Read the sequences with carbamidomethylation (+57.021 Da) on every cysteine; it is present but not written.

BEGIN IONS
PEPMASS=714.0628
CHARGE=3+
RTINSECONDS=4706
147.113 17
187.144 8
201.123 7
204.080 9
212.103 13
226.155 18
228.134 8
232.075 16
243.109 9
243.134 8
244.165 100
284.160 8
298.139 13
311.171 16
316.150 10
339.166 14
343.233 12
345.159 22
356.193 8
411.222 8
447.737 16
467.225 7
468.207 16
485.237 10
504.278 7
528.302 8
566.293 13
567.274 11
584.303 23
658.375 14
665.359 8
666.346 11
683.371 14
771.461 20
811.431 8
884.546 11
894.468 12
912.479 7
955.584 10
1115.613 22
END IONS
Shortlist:
  QNLEVVQTICAILDSLVPK, 99%
Modifications: only the fixed ones; Elemental formula: C94H162N24O30S; Mass error: +2.6 ppm; Matched intensity: 85%; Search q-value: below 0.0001; Organism: Aliivibrio salmonicida; Neutral mass: 2139.167 Da
Assignments:
y(1)+ 147.113
internal SL 201.123
internal CA-CO 204.080
y(2)-H2O+ 226.155
internal NL 228.134
internal CA 232.075
b(2)+ 243.109
internal LE 243.134
y(2)+ 244.165
internal LDS-H2O 298.139
internal LDS 316.150
b(3)-NH3+ 339.166
y(3)+ 343.233
internal ICA 345.159
b(3)+ 356.193
b(4)-H2O+ 467.225
b(4)-NH3+ 468.207
b(4)+ 485.237
b(5)-H2O+ 566.293
b(5)-NH3+ 567.274
b(5)+ 584.303
y(6)+ 658.375
b(6)-H2O+ 665.359
b(6)-NH3+ 666.346
b(6)+ 683.371
y(7)+ 771.461
b(7)+ 811.431
y(8)+ 884.546
b(8)-H2O+ 894.468
b(8)+ 912.479
y(9)+ 955.584
y(10)+ 1115.613

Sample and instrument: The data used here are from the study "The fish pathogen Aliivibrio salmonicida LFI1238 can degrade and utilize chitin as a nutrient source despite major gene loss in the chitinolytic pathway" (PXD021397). Organism of origin: Aliivibrio salmonicida LFI1238. Conditions of this sample: strain: LFI1238; medium: minimal medium with 1% beta-chitin as sole carbon source; time: mid-exponential phase. Protease used: trypsin. These are HCD spectra acquired on Q Exactive.